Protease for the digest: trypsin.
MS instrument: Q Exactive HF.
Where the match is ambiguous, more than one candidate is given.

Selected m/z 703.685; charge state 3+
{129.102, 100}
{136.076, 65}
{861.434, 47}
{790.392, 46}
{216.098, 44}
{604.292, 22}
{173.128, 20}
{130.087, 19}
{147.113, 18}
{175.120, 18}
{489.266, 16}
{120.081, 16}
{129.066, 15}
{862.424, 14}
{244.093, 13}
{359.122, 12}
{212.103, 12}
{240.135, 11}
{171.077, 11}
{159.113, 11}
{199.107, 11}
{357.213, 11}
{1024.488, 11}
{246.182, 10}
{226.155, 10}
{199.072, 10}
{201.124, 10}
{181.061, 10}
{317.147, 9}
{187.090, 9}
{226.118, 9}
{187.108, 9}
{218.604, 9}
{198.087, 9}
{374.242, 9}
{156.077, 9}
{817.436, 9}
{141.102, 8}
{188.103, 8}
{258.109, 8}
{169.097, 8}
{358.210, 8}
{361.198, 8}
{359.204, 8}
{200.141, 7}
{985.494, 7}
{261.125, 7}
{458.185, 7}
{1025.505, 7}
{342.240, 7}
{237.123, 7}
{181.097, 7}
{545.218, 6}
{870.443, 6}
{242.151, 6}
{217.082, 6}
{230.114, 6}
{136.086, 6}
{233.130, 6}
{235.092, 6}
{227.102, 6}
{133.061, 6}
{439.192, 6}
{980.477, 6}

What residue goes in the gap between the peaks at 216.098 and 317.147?
The residue matching the gap of 101.049 is threonine (T), residue mass 101.048.

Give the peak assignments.
129.102 is y1-H2O, 136.076 is immonium Y, 861.434 is y8, 790.392 is y7, 216.098 is b2, 604.292 is y5, 173.128 is int TV-CO, 130.087 is y1-NH3, 147.113 is y1, 489.266 is y4, 244.093 is int DQ, 359.122 is int DDQ, 212.103 is int TQ-H2O, 159.113 is int SV-CO, 199.107 is int PT, 357.213 is y3-NH3, 1024.488 is y9, 246.182 is y2, 226.155 is int KP, 199.072 is b2-NH3, 201.124 is int TV, 317.147 is b3, 187.108 is int SV, 198.087 is b2-H2O, 374.242 is y3, 188.103 is a2, 169.097 is int SV-H2O, 358.210 is int TQK, 181.097 is int PT-H2O, 230.114 is int TQ

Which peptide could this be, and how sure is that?
TNTQKPTVNTYASVDDQVK [confident, 99%]